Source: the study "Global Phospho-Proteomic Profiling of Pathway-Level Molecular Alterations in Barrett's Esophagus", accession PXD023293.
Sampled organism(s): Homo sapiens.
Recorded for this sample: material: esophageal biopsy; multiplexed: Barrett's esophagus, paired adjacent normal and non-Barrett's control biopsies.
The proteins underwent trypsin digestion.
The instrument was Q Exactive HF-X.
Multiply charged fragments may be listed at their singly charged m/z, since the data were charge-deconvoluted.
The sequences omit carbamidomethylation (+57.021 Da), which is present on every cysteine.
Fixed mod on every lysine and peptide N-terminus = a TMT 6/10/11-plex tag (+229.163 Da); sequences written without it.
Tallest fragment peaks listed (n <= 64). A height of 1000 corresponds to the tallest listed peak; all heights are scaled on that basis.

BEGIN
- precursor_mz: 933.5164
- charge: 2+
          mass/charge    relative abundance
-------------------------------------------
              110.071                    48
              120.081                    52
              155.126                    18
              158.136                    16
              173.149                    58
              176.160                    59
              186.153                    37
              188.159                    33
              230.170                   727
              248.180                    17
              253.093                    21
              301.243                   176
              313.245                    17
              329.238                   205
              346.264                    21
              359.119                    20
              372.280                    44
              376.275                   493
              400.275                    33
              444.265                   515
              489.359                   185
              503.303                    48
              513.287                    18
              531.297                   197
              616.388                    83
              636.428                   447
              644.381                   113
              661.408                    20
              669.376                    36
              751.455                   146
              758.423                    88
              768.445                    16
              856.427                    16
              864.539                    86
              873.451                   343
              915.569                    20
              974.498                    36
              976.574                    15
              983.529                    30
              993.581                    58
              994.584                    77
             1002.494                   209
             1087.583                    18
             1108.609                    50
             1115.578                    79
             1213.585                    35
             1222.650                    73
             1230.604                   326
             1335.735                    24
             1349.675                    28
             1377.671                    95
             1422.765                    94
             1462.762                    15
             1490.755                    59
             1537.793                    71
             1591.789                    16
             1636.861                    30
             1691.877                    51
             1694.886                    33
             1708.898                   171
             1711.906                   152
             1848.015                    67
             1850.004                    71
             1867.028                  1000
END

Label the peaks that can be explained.
m/z 230.170: tag ion
m/z 444.265: b2
m/z 376.275: y1
m/z 636.428: y3
m/z 873.451: b6
m/z 1230.604: b9
m/z 1002.494: b7
m/z 329.238: b1
m/z 531.297: b3
m/z 489.359: y2
m/z 301.243: a1
m/z 751.455: y4
m/z 644.381: b4
m/z 1377.671: b10
m/z 1422.765: y10
m/z 758.423: b5
m/z 864.539: y5
m/z 616.388: a4
m/z 1115.578: b8
m/z 1222.650: y8
m/z 1537.793: y11
m/z 1490.755: b11
m/z 993.581: y6
m/z 120.081: imm(F)
m/z 1108.609: y7
m/z 503.303: a3
m/z 974.498: a7
m/z 1213.585: b9-17
m/z 1349.675: a10
m/z 1335.735: y9
m/z 359.119: internal NDE
m/z 1087.583: a8
m/z 513.287: b3-18
m/z 856.427: b6-17
m/z 1462.762: a11

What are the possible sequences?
{"VDSLNDEIN(deam)FLK": "very strong"}